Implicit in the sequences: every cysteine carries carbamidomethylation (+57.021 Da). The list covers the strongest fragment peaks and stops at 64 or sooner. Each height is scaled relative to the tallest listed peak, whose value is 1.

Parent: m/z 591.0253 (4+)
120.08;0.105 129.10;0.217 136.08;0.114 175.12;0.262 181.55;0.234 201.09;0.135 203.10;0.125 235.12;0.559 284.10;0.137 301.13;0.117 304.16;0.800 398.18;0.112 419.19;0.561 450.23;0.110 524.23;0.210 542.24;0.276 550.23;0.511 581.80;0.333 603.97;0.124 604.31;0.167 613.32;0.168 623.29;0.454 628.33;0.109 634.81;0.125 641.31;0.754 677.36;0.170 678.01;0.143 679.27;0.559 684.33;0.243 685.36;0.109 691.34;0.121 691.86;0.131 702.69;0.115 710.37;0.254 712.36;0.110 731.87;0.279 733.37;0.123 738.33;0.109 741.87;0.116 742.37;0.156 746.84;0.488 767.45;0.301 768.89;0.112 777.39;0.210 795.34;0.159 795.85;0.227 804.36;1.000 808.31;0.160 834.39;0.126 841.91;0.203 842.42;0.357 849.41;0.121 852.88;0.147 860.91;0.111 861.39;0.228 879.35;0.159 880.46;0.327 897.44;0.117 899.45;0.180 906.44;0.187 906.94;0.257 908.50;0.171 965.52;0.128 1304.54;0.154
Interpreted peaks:
- 804.36: y13 2+
- 304.16: y2
- 641.31: b6
- 419.19: y3
- 235.12: b2
- 679.27: y5
- 550.23: y4
- 746.84: y12 2+
- 623.29: b6-H2O
- 842.42: b15 2+ 13C
- 542.24: b5
- 175.12: y1
- 906.94: b16 2+ 13C
- 795.85: y13-NH3 2+
- 777.39: b14 2+
- 524.23: b5-H2O
- 841.91: b15 2+
- 906.44: b16 2+
- 808.31: y6
- 795.34: y13-H2O 2+
- 879.35: y7
- 742.37: b13 2+ 13C
- 201.09: internal-AE
- 634.81: b11 2+
- 733.37: b13-NH3 2+
- 897.44: b16-H2O 2+
- 301.13: internal-HY
- 741.87: b13 2+
- 136.08: imm(Y)
- 768.89: b14-NH3 2+
- 398.18: b3
- 860.91: y14 2+
- 738.33: y12-NH3 2+
Peptide: PHYGSVLDNERLTAEEMDER 90%
Chemical formula: C98H153N29O37S
Precursor mass error: +0.8 ppm
Matched intensity: 65%
Observed mass: 2360.072 Da
Order not shown by the fragments: P1-H2, G4-S5, N9-R11, L12-T13

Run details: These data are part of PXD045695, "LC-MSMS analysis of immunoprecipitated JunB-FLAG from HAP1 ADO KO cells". Sample origin: Homo sapiens. Conditions of this sample: strain: HAP1; material: cells; genotype: ADO knockout, transfected with JUNB-FLAG plasmid; health: chronic myelogenous leukemia derived cell line; treatment: non-targeting control siRNA; dose: 25 nM siRNA; medium: IMDM; extract: JUNB-FLAG immunoprecipitation (Flag-Trap), Arg-C digest. The mass spectrometer used was Orbitrap Eclipse, with HCD as the fragmentation method.